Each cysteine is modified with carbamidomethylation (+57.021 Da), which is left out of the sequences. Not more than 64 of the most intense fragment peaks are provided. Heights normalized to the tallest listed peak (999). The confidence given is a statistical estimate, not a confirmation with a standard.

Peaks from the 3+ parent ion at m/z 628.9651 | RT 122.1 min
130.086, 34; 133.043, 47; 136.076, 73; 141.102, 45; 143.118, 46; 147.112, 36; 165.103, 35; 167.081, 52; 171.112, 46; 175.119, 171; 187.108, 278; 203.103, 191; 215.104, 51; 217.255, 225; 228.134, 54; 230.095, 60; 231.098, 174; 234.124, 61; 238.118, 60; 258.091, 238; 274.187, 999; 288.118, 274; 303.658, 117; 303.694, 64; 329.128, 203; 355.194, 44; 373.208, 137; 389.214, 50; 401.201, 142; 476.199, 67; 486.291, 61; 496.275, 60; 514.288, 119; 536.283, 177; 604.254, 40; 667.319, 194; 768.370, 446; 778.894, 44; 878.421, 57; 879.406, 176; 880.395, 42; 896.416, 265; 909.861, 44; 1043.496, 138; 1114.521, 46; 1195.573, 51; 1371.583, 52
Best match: TEGLLPCAFQTMFDVR (0.90)
Mods: only the fixed ones
Molecular formula: C83H129N21O25S2
Theoretical neutral mass: 1883.8910 Da
Precursor mass error: -9.3 ppm
Cleavages seen: 13 of 15
From protein: Thymidylate synthase (thyA, A0AAX1K4W2)
Protein positions: 148-163
Residues whose order the peaks leave open: T1-E2, P6-C7
Peak identities:
274.187 y2
768.370 y6
187.108 internal DV-CO
288.118 b3
896.416 y7
258.091 internal PC
329.128 internal PCA
667.319 y5
203.103 a2
536.283 y4
879.406 y7-NH3
231.098 b2
175.119 y1
401.201 b4
1043.496 y8
373.208 a4
514.288 b5
476.199 internal PCAF
486.291 a5
230.095 internal PC-CO
496.275 b5-H2O
878.421 y7-H2O
215.104 internal DV
389.214 y3
133.043 immonium C(cam)
1114.521 y9
143.118 internal GL-CO
171.112 internal GL
604.254 internal PCAFQ

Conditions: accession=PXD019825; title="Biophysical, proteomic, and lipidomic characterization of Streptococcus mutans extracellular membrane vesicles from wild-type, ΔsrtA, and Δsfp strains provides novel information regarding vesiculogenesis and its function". Biological source: Streptococcus mutans serotype C. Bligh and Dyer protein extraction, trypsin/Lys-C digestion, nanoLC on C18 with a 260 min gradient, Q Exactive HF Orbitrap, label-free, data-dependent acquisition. Recorded for this sample: material: cytoplasmic membrane; medium: Terleckyj defined medium; genotype: wild type. The digesting enzyme was trypsin. Acquisition instrument: Q Exactive HF.